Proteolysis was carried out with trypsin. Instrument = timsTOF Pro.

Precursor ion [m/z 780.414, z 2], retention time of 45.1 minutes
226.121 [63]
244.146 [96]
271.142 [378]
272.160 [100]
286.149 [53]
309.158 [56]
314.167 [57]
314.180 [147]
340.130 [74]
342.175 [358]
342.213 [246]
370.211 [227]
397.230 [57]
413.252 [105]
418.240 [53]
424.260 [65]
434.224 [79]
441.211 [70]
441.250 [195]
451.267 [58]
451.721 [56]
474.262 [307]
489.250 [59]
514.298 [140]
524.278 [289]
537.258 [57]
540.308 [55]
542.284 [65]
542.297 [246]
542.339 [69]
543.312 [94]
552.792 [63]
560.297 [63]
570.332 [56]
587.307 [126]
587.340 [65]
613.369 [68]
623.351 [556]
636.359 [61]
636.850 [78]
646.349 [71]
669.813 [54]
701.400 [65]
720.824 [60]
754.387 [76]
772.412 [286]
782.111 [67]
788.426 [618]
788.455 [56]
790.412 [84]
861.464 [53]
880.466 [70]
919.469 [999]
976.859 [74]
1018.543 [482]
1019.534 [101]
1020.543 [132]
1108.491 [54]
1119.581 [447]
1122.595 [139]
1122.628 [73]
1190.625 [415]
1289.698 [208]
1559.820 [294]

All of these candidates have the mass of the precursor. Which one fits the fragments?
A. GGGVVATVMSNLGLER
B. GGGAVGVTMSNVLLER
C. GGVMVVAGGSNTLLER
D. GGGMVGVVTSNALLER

A - GGGVVATVMSNLGLER.

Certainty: 0.99
Fragment matches:
- y8, 919.469
- y7, 788.426
- b8-H2O, 623.351
- y9, 1018.543
- y10, 1119.581
- y11, 1190.625
- b4, 271.142
- y4, 474.262
- b7-H2O, 524.278
- b9, 772.412
- b7, 542.297
- b5, 370.211
- y12, 1289.698
- b6, 441.250
- y11-NH3^2, 587.307
- a6, 413.252
- int. VAT, 272.160
- y12-NH3^2, 636.850
- b9-H2O, 754.387
- y6, 701.400
- y10^2, 560.297
- y8-NH3^2, 451.721
- y5-NH3, 570.332
- y2-H2O, 286.149